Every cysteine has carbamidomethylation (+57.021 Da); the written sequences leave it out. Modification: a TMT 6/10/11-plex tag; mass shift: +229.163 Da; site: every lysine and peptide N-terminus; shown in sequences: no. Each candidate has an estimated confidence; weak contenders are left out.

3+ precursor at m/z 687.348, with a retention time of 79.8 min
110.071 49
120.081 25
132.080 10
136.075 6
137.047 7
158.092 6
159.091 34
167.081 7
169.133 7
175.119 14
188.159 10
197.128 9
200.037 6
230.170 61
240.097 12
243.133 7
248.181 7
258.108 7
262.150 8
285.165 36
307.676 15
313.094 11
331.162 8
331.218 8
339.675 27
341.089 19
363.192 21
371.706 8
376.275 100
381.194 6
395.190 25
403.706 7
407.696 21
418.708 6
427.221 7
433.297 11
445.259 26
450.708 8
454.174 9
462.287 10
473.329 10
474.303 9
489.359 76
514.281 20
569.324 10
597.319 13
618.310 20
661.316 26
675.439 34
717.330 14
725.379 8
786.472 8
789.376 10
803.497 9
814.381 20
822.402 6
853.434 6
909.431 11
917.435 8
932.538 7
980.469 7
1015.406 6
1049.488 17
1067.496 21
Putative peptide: TNS(ph)M(ox)QQLEQWIK
Confidence in the match: confident
Mods: phosphorylation on S3 and oxidation on M4 | Elemental formula: C81[13C]8H145N20[15N]2O29PS | Theoretical neutral mass: 2059.0215 Da | Bond coverage: 8 of 11 | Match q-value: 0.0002 | Protein match: Pleckstrin homology domain-containing family A member 5 (PLEKHA5, Q9HAU0) | Location: 408-419 | Species: Homo sapiens | Neutral mass: 2059.022 Da
Annotation:
mz,ion
159.091,W immonium
230.170,cleaved tag
331.218,b1
376.275,y1
445.259,b2
489.359,y2
514.281,b3-98
661.316,b4-98
675.439,y3
786.472,y4-17
789.376,b5-98
803.497,y4
917.435,b6-98
932.538,y5
1015.406,b6

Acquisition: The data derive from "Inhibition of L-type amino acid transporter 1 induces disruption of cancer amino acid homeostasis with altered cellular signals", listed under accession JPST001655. Sample: Homo sapiens. Conditions of this sample: material: biliary tract cancer cells; strain: KKU-213; time: 30 min; extract: Fe(III)-IMAC phosphopeptide enrichment. Enzymatic digestion was performed using trypsin. Acquired on Q Exactive.